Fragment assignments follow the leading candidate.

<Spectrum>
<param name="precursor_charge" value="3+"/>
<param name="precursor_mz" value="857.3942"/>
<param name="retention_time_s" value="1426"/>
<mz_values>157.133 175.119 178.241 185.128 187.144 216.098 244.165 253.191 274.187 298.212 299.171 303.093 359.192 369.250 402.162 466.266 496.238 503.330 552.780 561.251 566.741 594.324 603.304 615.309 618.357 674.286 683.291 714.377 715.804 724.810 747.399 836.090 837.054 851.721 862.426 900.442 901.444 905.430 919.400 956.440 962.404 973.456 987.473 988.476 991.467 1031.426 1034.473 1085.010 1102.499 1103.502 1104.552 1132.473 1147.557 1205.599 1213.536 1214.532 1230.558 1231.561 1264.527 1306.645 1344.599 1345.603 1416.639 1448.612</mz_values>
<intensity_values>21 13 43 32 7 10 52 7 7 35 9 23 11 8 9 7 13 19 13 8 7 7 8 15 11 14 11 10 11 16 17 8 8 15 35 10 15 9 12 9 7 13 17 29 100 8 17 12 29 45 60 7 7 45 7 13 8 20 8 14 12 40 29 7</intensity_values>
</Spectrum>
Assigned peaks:
- y1 +R, 175.119
- y2 +V, 274.187
- y4 +TK, 503.330
- y5 +D, 618.357
- y6 +E, 747.399
- y7 +D, 862.426
- y8 +E, 991.467
- y8^2, 496.238
- y9 +I, 1104.552
- y9^2, 552.780
- y10 +T, 1205.599
- y10^2, 603.304
- y11 +T, 1306.645
- y17^2, 956.440
- y19^2 +KE, 1085.010
- b3 +[+43.0058]-SDG, 303.093
- b4 +V, 402.162
- b9, 962.404
- b12 +STN, 1264.527
- b13^2 +T, 683.291
- y8-H2O, 973.456
- b10-H2O, 1031.426
- b11-H2O, 1132.473
- b11-H2O^2, 566.741
- b13-H2O^2, 674.286
- b14-H2O, 1448.612
- b14-H2O^2, 724.810
- prec-NH3^3, 851.721
- internal TN, 216.098
Best match: [+43.0058]-SDGVKESSESTNTTIEDEDTKVR
How sure: 85%
Molecular formula: C101H168N30O48
Theoretical neutral mass: 2569.1627 Da
Intensity explained: 46%
Cleavages seen: 14 of 22
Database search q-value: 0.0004
Organism: Homo sapiens
Observed mass: 2569.161 Da
Order not fixed by the main ion series: S1-G3, K5-E6, S7-E9, S10-N12, T20-K21

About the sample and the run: The sample derives from Homo sapiens. The sample: material: post mortem brain cortex. The digestion used trypsin. Data were collected with HCD fragmentation on Orbitrap Fusion Lumos.